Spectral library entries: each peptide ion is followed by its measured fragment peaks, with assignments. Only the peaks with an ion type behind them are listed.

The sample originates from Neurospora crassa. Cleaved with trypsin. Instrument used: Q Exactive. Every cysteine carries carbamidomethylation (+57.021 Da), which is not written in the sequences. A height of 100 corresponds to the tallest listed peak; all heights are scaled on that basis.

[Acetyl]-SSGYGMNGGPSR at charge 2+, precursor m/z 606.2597
104.053 [17] "immonium M"; 136.076 [100] "immonium Y"; 158.092 [22] "y1-NH3"; 175.119 [96] "y1";
229.094 [20] "int NGG"; 256.093 [63] "b3-H2O"; 274.104 [25] "b3"; 473.248 [35] "y5";
587.291 [43] "y6"; 718.328 [19] "y7"; 775.352 [89] "y8"
Est. probability: 99%

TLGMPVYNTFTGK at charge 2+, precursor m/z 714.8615
104.053 [5] "immonium M"; 129.103 [8] "y1-H2O"; 136.076 [7] "immonium Y"; 186.124 [4] "y2-H2O";
187.145 [81] "a2"; 197.129 [14] "b2-H2O"; 204.135 [6] "y2"; 215.140 [41] "b2";
254.150 [7] "b3-H2O"; 272.161 [100] "b3"; 278.114 [4] "int YN"; 305.182 [11] "y3";
360.191 [4] "int PVY"; 361.151 [3] "int YNT-H2O"; 379.162 [4] "int YNT"; 452.251 [7] "y4";
474.233 [5] "int PVYN"; 513.766 [3] "y9^2"; 553.298 [9] "y5"; 575.280 [3] "int PVYNT";
667.346 [7] "y6"; 830.405 [19] "y7"; 929.467 [5] "y8"; 1009.501 [4] "y9-NH3";
1026.528 [28] "y9"; 1214.582 [3] "y11"
Est. probability: 99%